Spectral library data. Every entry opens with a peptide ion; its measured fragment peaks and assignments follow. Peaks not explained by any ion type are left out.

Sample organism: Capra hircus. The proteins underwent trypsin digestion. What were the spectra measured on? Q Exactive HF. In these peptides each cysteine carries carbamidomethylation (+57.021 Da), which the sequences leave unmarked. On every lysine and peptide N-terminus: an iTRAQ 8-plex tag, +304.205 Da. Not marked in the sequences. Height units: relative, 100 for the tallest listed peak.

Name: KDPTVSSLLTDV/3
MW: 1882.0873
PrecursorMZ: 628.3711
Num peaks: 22
187.108 12 int(VS)
189.087 7 int(TD-CO)
215.103 3 y2-H2O
217.082 16 int(TD)
233.114 18 y2
305.209 5 whole tag
334.161 3 y3
369.254 12 b1 2+
426.770 100 b2 2+
472.240 3 int(PTVSS)
475.296 4 b3 2+
516.817 16 b4-H2O 2+
525.822 21 b4 2+
566.350 3 b5-H2O 2+
575.355 16 b5 2+
609.863 18 b6-H2O 2+
618.872 13 b6 2+
653.380 41 b7-H2O 2+
662.388 16 b7 2+
709.921 5 b8-H2O 2+
737.507 5 b1
852.534 22 b2
Certainty: confident

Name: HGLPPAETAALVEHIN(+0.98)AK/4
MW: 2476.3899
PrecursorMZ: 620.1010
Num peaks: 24
102.055 23 imm E
110.071 100 imm H
141.103 17 int(PA-CO)
169.097 11 int(PA)
221.638 56 b1 2+
244.129 10 int(TAA)
250.148 92 b2 2+
267.109 13 int(EH)
298.140 14 int(PAE)
306.692 45 b3 2+
366.178 9 int(VEH)
395.192 14 int(PPAE)
414.274 11 a1
442.267 26 b1
451.318 28 y1
499.290 84 b2
505.327 10 y2-NH3
522.355 48 y2
584.382 30 a3
612.374 55 b3
637.378 48 y3
750.462 14 y4
887.519 12 y5
1016.564 9 y6
Certainty: confident